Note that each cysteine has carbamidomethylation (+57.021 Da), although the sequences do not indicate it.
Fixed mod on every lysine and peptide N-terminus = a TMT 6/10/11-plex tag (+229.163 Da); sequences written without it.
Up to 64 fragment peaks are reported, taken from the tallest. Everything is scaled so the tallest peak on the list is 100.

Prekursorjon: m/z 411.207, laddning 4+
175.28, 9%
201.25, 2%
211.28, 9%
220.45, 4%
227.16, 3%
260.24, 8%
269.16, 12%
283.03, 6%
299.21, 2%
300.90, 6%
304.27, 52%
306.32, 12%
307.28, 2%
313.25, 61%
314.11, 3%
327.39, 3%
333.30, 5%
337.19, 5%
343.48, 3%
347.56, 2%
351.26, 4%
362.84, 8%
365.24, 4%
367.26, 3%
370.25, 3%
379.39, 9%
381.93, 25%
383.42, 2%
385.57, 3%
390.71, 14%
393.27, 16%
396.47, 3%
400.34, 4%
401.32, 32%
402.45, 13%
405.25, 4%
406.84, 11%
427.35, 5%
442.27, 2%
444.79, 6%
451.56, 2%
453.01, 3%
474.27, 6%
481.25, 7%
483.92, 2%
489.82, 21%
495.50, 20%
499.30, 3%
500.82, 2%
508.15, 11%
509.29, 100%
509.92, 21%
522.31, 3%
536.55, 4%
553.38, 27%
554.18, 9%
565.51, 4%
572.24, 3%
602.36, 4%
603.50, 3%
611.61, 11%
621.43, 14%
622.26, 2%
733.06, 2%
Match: LRELFEADPER, carrying a calcium ion in place of two protons (+37.947 Da) at an undetermined site
Est. probability: 0.90
Other candidates: none in contention
Observed mass: 1640.799 Da
Peak identities:
175.28	y1
304.27	y2
401.32	y3
313.25	y5^2
508.15	y8^2
343.48	b1
509.29	b6^2
621.43	b8^2
406.84	precursor-H2O^4

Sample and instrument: The specimen is from Mus musculus. Sample conditions: strain: Diversity Outbred; material: heart; mixed in run: 10 mice of ages 6, 12 and 18 months, both sexes. Enzyme: trypsin. Mass spectrometer: Orbitrap Fusion. Fragmentation method: CID. Fragments were measured at unit resolution, so match them within 0.5 m/z.